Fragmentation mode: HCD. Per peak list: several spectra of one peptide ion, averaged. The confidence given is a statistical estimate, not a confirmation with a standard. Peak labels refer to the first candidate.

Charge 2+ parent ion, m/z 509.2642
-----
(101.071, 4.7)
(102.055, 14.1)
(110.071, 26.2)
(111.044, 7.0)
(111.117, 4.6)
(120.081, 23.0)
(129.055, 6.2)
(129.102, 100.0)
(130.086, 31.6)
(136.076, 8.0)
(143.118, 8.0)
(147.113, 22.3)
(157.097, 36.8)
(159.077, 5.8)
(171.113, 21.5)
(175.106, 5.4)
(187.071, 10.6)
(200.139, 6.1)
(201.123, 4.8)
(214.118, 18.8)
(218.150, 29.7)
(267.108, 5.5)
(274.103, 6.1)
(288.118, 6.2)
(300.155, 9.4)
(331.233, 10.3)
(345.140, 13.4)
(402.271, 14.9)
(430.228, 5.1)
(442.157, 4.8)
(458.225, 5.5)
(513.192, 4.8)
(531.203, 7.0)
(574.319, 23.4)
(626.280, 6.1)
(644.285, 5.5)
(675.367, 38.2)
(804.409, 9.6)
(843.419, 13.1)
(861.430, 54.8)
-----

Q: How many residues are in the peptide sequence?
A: Length: 10 residues.

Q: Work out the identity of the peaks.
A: 102.055: imm. E, 129.102: a1, 130.086: y1-NH3, 147.113: y1, 157.097: b1, 159.077: internal TG, 187.071: internal GE, 200.139: y2-H2O, 201.123: y2-NH3, 214.118: b2, 218.150: y2, 274.103: internal TGD, 288.118: internal GET, 300.155: internal DAI, 331.233: y3, 345.140: internal GETG, 402.271: y4, 574.319: y6, 675.367: y7, 804.409: y8, 843.419: y9-H2O, 861.430: y9

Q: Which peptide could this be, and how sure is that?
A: (carb)-LGETGDAIAK
Reliability: firm
Not ruled out: nothing close

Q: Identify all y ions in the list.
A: y1, y2, y3, y4, y6, y7, y8 and y9.